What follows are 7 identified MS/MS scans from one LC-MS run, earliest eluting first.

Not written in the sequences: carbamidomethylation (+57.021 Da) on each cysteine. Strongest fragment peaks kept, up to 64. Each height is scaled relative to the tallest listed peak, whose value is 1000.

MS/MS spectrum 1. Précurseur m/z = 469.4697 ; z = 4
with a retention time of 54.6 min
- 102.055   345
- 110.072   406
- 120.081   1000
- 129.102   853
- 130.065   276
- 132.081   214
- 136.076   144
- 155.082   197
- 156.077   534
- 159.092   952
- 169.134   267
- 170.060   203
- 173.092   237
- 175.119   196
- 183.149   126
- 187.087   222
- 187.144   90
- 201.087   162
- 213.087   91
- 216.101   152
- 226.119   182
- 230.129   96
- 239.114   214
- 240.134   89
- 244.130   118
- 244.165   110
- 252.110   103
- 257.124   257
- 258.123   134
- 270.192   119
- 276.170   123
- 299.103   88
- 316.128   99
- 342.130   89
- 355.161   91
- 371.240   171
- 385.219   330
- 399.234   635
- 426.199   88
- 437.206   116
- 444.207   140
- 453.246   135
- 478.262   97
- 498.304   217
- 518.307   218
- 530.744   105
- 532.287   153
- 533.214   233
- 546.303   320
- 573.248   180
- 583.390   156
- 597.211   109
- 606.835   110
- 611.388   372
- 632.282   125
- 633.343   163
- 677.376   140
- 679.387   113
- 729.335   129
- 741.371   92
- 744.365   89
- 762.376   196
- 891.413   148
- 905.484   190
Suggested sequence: AEKDEPGAWEETFKTH
ID confidence: 0.99
Elemental formula: C83H119N21O29 | Monoisotopic mass: 1873.8483 Da | Measured neutral mass: 1873.850 Da | Order not fixed by the main ion series: A1-E2, K3-D4, P6-W9, E11-T12
Assigned peaks: Imm-E 102.06 | Imm-H 110.07 | Imm-F 120.08 | PG internal 155.08 | y_1 156.08 | Imm-W 159.09 | a_2 173.09 | b_2 201.09 | PGA internal 226.12 | AW-CO internal 230.13 | y_2-H2O 239.11 | KD internal 244.13 | y_2 257.12 | AW internal 258.12 | FK internal 276.17 | WE internal 316.13 | DEP internal 342.13 | b_7-H2O^2 355.16 | y_3 385.22 | b_4-H2O 426.20 | y_7-H2O^2 437.21 | b_4 444.21 | TFKT internal 478.26 | y_8-NH3^2 530.74 | y_4 532.29 | b_5 573.25 | y_6-H2O 744.37 | y_6 762.38 | y_7 891.41

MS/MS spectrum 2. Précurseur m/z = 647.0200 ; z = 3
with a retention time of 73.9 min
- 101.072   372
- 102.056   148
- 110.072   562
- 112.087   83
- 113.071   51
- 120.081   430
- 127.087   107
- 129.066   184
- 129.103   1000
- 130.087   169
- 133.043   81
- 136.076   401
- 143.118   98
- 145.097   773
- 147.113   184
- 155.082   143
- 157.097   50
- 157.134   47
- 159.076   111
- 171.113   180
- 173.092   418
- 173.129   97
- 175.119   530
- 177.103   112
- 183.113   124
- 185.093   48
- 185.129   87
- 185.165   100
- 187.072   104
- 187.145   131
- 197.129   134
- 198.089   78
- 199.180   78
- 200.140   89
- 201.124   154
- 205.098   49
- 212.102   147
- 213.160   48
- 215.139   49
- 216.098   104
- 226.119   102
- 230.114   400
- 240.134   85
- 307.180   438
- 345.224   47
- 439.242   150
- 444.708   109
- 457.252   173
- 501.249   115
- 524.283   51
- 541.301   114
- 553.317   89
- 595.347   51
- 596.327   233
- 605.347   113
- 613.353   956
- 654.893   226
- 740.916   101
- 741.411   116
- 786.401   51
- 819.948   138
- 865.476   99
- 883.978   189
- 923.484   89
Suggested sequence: TAGAGTGDVAVVIVDPQGRR
ID confidence: 0.90
Elemental formula: C81H139N27O28 | Monoisotopic mass: 1938.0283 Da | Measured neutral mass: 1938.038 Da | Order not fixed by the main ion series: T1-A2, G5-T6, G7-D8, V9-D15, P16-R19
Assigned peaks: Imm-Q 101.07 | Imm-R-NH3 112.09 | a_2 145.10 | b_2-H2O 155.08 | b_2 173.09 | y_1 175.12 | GTG-H2O internal 198.09 | b_3-H2O 212.10 | GTG internal 216.10 | b_3 230.11 | y_5^2 307.18 | PQGR internal 439.24 | y_5-NH3 596.33 | y_5 613.35 | y_12^2 654.89 | y_14^2 740.92 | y_14^2+i 741.41 | y_16^2 819.95 | y_18^2 883.98

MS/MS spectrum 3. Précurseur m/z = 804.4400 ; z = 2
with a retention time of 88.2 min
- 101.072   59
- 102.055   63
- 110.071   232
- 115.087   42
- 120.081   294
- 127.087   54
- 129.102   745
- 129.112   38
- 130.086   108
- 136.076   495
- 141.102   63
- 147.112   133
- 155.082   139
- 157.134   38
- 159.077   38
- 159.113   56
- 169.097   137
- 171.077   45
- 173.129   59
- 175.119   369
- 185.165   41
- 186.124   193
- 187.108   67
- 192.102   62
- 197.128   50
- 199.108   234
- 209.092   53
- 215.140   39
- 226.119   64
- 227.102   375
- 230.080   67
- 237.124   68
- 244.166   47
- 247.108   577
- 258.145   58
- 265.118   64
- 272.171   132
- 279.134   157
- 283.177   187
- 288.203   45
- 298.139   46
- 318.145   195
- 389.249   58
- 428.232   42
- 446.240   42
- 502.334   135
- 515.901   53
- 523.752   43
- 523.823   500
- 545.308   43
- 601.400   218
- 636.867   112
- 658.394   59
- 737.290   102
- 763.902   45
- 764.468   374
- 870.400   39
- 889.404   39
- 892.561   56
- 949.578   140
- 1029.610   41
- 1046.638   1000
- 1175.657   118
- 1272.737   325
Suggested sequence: YTAPEPGKYVITIR
ID confidence: 0.99
Elemental formula: C75H118N18O21 | Monoisotopic mass: 1606.8719 Da | Measured neutral mass: 1606.865 Da | Order not fixed by the main ion series: Y1-T2, P4-E5
Assigned peaks: Imm-E 102.06 | PG-CO internal 127.09 | Imm-R 129.11 | Imm-Y 136.08 | AP-CO internal 141.10 | PG internal 155.08 | AP internal 169.10 | y_1 175.12 | GK internal 186.12 | IT-H2O internal 197.13 | PE-CO internal 199.11 | PE-H2O internal 209.09 | IT internal 215.14 | PE internal 227.10 | a_2 237.12 | b_2-H2O 247.11 | b_2 265.12 | PGK internal 283.18 | y_2 288.20 | APE internal 298.14 | b_3-H2O 318.15 | y_3 389.25 | PGKY internal 446.24 | y_4 502.33 | y_9^2 523.82 | PGKYV internal 545.31 | y_5 601.40 | y_11^2 636.87 | PGKYVI internal 658.39 | y_6 764.47 | y_7 892.56 | y_8 949.58 | y_9-NH3 1029.61 | y_9 1046.64 | y_11 1272.74

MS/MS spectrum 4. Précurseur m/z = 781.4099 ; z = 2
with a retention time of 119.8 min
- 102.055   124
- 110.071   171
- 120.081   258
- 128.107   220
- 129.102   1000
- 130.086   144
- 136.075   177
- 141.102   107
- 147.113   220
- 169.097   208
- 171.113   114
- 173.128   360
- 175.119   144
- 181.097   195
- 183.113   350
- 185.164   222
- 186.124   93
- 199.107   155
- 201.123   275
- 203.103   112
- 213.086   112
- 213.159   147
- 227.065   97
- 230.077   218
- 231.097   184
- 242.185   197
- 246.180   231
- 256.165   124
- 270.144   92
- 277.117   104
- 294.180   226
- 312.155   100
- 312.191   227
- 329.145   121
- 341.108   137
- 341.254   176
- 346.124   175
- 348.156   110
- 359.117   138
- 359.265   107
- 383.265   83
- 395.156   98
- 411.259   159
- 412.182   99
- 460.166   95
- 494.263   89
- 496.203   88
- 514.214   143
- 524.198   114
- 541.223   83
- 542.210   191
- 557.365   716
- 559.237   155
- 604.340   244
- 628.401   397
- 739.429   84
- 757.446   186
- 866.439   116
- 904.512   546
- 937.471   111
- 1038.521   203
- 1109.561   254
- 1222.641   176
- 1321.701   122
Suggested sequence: VTEDNVFEAPTIVK
ID confidence: 0.99
Elemental formula: C70H112N16O24 | Monoisotopic mass: 1560.8035 Da | Measured neutral mass: 1560.805 Da | Order not fixed by the main ion series: V1-T2, E3-N5, P10-T11
Assigned peaks: Imm-E 102.06 | Imm-F 120.08 | y_1-H2O 129.10 | y_1-NH3 130.09 | y_1 147.11 | a_2 173.13 | b_2-H2O 183.11 | b_2 201.12 | y_2 246.18 | APT internal 270.14 | PTI-H2O internal 294.18 | b_3-H2O 312.16 | PTI internal 312.19 | DNV internal 329.15 | EDN-H2O internal 341.11 | y_3-H2O 341.25 | TED internal 346.12 | FEA internal 348.16 | EDN internal 359.12 | y_3 359.27 | PTIV internal 411.26 | TEDN internal 460.17 | b_5-H2O 541.22 | b_5-NH3 542.21 | y_5 557.37 | b_5 559.24 | y_6 628.40 | y_7-H2O 739.43 | y_7 757.45 | y_8 904.51

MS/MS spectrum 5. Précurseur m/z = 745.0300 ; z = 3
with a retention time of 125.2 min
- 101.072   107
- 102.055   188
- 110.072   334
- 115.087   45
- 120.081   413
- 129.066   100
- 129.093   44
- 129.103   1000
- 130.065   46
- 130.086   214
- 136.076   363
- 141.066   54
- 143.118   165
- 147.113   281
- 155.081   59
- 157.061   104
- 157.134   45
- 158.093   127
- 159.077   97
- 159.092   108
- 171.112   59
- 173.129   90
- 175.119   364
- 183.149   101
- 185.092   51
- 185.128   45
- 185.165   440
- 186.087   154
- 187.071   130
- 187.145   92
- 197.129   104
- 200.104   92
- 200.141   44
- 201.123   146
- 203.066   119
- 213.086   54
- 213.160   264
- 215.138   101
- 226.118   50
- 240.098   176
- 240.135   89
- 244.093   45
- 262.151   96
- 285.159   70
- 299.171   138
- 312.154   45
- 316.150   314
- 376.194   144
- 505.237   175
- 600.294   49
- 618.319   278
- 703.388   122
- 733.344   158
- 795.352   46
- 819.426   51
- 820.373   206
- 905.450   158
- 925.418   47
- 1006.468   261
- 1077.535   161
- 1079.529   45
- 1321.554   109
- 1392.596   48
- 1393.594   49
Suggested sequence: SDLVNAIKADAEGESDLENSR
ID confidence: 0.90
Elemental formula: C90H149N27O39 | Monoisotopic mass: 2232.0506 Da | Measured neutral mass: 2232.068 Da | Order not fixed by the main ion series: S1-D2, V4-A6, I7-K8, D10-E14
Assigned peaks: Imm-E 102.06 | y_1-NH3 158.09 | y_1 175.12 | b_2 203.07 | y_2 262.15 | NAI internal 299.17 | b_3 316.15 | y_3 376.19 | y_4 505.24 | b_6 600.29 | y_5 618.32 | y_6 733.34 | y_7 820.37 | y_12 1321.55 | y_13 1392.60 | y_13+i 1393.59

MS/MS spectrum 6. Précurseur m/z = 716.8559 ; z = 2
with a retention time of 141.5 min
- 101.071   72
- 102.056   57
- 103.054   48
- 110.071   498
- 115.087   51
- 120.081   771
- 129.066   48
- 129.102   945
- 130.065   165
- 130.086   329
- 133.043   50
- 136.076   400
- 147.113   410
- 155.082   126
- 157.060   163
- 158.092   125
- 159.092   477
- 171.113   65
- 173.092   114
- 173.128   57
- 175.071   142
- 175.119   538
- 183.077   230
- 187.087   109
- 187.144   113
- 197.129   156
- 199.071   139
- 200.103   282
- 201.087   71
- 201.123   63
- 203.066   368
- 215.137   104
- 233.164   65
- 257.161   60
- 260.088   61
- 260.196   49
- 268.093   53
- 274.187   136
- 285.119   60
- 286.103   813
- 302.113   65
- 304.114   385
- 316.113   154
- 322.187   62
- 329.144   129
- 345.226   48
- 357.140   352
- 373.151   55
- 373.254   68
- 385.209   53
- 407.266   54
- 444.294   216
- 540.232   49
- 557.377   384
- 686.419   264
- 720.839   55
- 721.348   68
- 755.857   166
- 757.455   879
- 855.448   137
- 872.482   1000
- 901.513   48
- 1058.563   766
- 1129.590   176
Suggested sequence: SDTAWDAELAVVR
ID confidence: 0.99
Elemental formula: C62H97N17O22 | Monoisotopic mass: 1431.6994 Da | Measured neutral mass: 1431.697 Da | Order not fixed by the main ion series: S1-D2
Assigned peaks: Imm-E 102.06 | TA-H2O internal 155.08 | y_1-NH3 158.09 | Imm-W 159.09 | AV internal 171.11 | TA internal 173.09 | a_2 175.07 | y_1 175.12 | AE-H2O internal 183.08 | AE internal 201.09 | b_2 203.07 | y_2-NH3 257.16 | y_2 274.19 | b_3-H2O 286.10 | WD internal 302.11 | b_3 304.11 | DAE internal 316.11 | b_4-H2O 357.14 | AWD internal 373.15 | y_3 373.25 | AELA internal 385.21 | y_4 444.29 | y_5 557.38 | y_6 686.42 | y_7 757.46 | y_8-NH3 855.45 | y_8 872.48 | y_9 1058.56 | y_10 1129.59

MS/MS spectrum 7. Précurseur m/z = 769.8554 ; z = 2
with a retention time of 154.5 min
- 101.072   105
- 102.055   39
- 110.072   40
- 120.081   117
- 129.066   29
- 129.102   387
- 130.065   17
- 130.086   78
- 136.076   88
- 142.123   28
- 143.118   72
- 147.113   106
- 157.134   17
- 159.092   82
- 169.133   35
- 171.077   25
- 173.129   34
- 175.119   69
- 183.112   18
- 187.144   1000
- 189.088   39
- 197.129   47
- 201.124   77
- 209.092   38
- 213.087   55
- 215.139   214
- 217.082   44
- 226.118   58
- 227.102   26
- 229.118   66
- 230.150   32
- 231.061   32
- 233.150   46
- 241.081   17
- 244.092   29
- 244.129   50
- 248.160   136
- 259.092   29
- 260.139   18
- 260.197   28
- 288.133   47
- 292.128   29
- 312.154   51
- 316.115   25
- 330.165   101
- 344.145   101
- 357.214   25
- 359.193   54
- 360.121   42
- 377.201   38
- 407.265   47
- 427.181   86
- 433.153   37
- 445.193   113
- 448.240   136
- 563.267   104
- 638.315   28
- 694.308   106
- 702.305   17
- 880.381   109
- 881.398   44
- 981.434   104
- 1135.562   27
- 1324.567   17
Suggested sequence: TLDDLTWMDAETK
ID confidence: 0.99
Elemental formula: C66H103N15O25S | Monoisotopic mass: 1537.6970 Da | Measured neutral mass: 1537.696 Da | Order not fixed by the main ion series: T1-L2
Assigned peaks: Imm-E 102.06 | y_1-H2O 129.10 | y_1-NH3 130.09 | y_1 147.11 | Imm-W 159.09 | a_2 187.14 | b_2-H2O 197.13 | LD-CO internal 201.12 | b_2 215.14 | LD internal 229.12 | y_2-H2O 230.15 | DD internal 231.06 | y_2 248.16 | TW-CO internal 260.14 | TW internal 288.13 | b_3-H2O 312.15 | DAE internal 316.12 | b_3 330.17 | LDD internal 344.15 | y_3-H2O 359.19 | y_3 377.20 | b_4-H2O 427.18 | WMD internal 433.15 | b_4 445.19 | y_4 448.24 | y_5 563.27 | y_6 694.31 | y_7 880.38 | y_8 981.43 | y_11 1324.57

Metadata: This one is from Homo sapiens. Proteome study of primary human endothelial cells and fibroblasts activated with interleukin 1-beta, fractionated into secreted, cytoplasmic and nuclear proteins to define cell type-specific inflammatory signatures. This dataset holds the cytoplasmic fraction of stimulated dermal fibroblasts only. The sample: material: primary fibroblasts; treatment: interleukin 1-beta; extract: cytoplasmic fraction; method: Q Exactive, data-dependent, label-free. The fragments were produced by HCD.